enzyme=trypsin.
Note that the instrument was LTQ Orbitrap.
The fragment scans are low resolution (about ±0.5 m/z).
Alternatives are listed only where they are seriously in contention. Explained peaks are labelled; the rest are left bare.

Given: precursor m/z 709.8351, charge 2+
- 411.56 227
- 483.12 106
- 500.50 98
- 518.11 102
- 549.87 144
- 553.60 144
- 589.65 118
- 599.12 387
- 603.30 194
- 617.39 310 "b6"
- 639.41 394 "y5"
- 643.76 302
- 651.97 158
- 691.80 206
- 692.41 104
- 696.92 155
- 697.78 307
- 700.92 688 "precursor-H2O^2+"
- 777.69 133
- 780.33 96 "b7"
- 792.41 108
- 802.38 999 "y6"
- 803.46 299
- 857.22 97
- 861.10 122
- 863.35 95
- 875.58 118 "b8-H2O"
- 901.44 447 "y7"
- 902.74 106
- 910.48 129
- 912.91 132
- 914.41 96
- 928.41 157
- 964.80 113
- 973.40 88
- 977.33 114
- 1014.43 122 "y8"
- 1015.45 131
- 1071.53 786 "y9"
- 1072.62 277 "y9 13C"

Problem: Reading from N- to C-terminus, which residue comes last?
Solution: K (lysine).

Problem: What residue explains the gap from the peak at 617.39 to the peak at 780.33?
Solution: Spacing 162.94 -> tyrosine (Y), residue mass 163.06.

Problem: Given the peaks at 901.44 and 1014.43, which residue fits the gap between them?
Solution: The gap is 112.99, which matches leucine or isoleucine (L/I), residue mass 113.08.

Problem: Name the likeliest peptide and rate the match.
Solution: M(ox)SLGLVYLDS(ph)PK [0.99]

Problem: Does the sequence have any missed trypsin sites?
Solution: No.

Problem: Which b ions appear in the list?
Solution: b6 and b7.

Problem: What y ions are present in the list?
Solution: y5, y6, y7, y8 and y9.